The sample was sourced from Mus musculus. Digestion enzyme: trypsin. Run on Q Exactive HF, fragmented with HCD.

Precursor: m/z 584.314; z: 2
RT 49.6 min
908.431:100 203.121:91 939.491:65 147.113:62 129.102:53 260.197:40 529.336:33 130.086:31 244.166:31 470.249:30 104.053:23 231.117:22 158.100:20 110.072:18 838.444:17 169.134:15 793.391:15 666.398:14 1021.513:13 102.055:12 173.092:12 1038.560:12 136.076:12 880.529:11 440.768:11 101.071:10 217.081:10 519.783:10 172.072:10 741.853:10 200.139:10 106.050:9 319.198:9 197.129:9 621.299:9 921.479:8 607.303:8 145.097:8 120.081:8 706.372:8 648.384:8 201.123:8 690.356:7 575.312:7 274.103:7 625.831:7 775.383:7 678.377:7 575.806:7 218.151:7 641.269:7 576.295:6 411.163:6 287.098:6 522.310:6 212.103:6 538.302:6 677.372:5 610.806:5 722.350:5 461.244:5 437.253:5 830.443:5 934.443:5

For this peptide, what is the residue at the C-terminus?
That is lysine (K).

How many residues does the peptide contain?
The peptide has 10 residues.

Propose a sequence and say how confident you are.
VRTCFVSDLK
Certainty: high
Could also be: n/a

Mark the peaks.
y(1)+ +K (147.113), y(2)+ +L (260.197), b(5)+ (607.303), b(6)+ +V (706.372), b(8)+ +SD (908.431), b(9)+ +L (1021.513), y(1)-H2O+ (129.102), y(1)-NH3+ (130.086), a(6)+ (678.377), parent-H2O++ (575.312), parent-NH3++ (575.806), F immonium (120.081)

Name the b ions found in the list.
b5, b6, b8 and b9.

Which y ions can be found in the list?
y1 and y2.

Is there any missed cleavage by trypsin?
1 missed: after R2.